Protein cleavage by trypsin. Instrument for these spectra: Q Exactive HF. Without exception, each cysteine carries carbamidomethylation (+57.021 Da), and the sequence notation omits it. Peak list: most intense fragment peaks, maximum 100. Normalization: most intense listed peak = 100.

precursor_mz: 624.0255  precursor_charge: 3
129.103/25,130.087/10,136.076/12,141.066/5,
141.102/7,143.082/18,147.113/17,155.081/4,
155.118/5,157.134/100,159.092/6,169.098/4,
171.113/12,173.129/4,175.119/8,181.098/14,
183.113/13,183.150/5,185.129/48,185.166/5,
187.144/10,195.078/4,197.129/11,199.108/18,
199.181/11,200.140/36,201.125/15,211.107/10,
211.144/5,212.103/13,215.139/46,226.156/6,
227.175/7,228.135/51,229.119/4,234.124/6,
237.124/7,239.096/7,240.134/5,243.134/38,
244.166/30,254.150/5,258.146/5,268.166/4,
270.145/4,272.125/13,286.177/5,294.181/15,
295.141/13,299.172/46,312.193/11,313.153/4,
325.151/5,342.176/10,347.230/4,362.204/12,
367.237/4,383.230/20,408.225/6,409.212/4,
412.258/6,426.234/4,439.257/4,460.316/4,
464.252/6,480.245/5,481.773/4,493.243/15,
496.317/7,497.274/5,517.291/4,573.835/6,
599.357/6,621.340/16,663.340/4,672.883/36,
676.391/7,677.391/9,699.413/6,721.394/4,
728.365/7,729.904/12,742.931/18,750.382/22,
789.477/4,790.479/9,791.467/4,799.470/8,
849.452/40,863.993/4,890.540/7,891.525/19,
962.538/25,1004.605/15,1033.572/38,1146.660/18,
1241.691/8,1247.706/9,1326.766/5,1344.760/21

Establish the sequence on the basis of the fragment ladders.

Precursor m/z 624.0255, charge 3+, neutral mass 1869.055 Da.

y fragments, read from the C-terminus, starting with one water and one proton (19.018):
y1 147.113: +128.095 = K
y? 362.204: +215.091 = a mass that would fit N + T, or Q + S
y? 493.243: +131.039 = M
y? 621.340: +128.097 = K
y? 750.382: +129.042 = E
y? 849.452: +99.070 = V
y? 962.538: +113.086 = L/I
y? 1033.572: +71.034 = A
y? 1146.660: +113.088 = L/I
y? 1247.706: +101.046 = T
y? 1344.760: +97.054 = P
Difference between MH+ and the last y ion: 525.30 = an unread stretch

b series, N-terminal residue first, counted from a proton (1.007):
b2 185.129: +184.122 = a mass that would fit A + L/I
b3 299.172: +114.043 = N
b4 412.258: +113.086 = L/I

Between the cleavages of b 412.258 and y 1344.760, by the precursor mass: 114.05 = N

From these steps alone: <gap 184.122>NLNPTLALVEKM<gap 215.091>K. Read L as L or I.

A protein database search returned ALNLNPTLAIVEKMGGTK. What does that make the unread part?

The gap of 184.122 is AL, calculated 184.121.
The gap of 215.091 is GGT, calculated 215.091.
The whole peptide comes to 1869.039 Da, against 1869.055 measured.

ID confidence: 99%
Peaks accounted for:
- y1-18, 129.10
- y1-17, 130.09
- y1, 147.11
- a2, 157.13
- b2, 185.13
- TLA-18 internal, 268.17
- TLA internal, 286.18
- PTL-18 internal, 294.18
- NPT-18 internal, 295.14
- b3, 299.17
- PTL internal, 312.19
- NPT internal, 313.15
- NLN internal, 342.18
- y4, 362.20
- PTLA internal, 383.23
- b4, 412.26
- LNPT internal, 426.23
- y9^2, 481.77
- y5, 493.24
- PTLAI internal, 496.32
- y10^2, 517.29
- y11^2, 573.84
- y6, 621.34
- y13^2, 672.88
- y14-17^2, 721.39
- y14^2, 729.90
- y7, 750.38
- y8, 849.45
- y9, 962.54
- y10, 1033.57
- y11, 1146.66
- y12, 1247.71
- y13, 1344.76